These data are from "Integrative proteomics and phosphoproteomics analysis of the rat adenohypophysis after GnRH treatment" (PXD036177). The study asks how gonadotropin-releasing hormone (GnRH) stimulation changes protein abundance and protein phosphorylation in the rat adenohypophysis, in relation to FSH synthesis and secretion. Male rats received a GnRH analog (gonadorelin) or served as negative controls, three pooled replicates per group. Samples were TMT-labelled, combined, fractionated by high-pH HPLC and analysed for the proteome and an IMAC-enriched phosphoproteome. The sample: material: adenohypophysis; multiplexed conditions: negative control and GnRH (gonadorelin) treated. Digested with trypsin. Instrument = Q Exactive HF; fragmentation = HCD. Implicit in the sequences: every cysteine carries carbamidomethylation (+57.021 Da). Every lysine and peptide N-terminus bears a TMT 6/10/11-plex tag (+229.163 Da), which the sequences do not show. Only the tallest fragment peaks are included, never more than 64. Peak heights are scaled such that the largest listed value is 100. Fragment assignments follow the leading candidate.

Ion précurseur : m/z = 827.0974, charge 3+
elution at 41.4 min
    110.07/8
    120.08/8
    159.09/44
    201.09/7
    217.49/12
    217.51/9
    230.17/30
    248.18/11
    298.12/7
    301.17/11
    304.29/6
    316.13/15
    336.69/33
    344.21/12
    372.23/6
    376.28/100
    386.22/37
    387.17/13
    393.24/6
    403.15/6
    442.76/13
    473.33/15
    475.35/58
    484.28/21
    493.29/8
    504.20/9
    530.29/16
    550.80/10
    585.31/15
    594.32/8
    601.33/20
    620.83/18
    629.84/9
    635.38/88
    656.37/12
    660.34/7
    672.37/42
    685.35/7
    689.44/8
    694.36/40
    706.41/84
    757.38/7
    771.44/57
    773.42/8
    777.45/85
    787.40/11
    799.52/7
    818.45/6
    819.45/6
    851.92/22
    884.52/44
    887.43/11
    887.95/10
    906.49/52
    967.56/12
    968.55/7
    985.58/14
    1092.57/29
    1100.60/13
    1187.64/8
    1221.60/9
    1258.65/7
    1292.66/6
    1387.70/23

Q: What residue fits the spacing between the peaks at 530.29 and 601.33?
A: That is a gap of 71.04, so it matches alanine (A) (residue mass 71.04).

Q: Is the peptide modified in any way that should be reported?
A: Yes, namely deamidation on N8.

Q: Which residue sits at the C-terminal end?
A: It is lysine (K).

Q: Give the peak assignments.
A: y1+ at 376.28; y2+ at 475.35; y3+ at 635.38; y4+ at 706.41; y5+ at 777.45; y6+ at 906.49; y7+ at 1092.57; y8+ at 1221.60; y9+ at 1292.66; b1+ at 393.24; b2+ at 530.29; b3+ at 601.33; b3++ at 301.17; b4+ at 672.37; b4++ at 336.69; b5+ at 771.44; b5++ at 386.22; b6+ at 884.52; b6++ at 442.76; b7+ at 985.58; b7++ at 493.29; b8+ at 1100.60; b8++ at 550.80; b9+ at 1187.64; b9++ at 594.32; b10+ at 1258.65; b10++ at 629.84; b11+ at 1387.70; b11++ at 694.36; b12++ at 787.40; b13++ at 851.92; b14++ at 887.43; b7-H2O+ at 967.56; b7-H2O++ at 484.28; b9-H2O++ at 585.31; b10-H2O++ at 620.83; b11-H2O++ at 685.35; int. AE at 201.09; int. EW-H2O at 298.12; int. EW at 316.13; int. AEW at 387.17; int. N[Deamidated]SAE at 403.15; imm H at 110.07; imm W at 159.09; intact tag at 230.17

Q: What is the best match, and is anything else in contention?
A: YHAAVLTN[Deamidated]SAEWEAACVK
P(correct): 0.99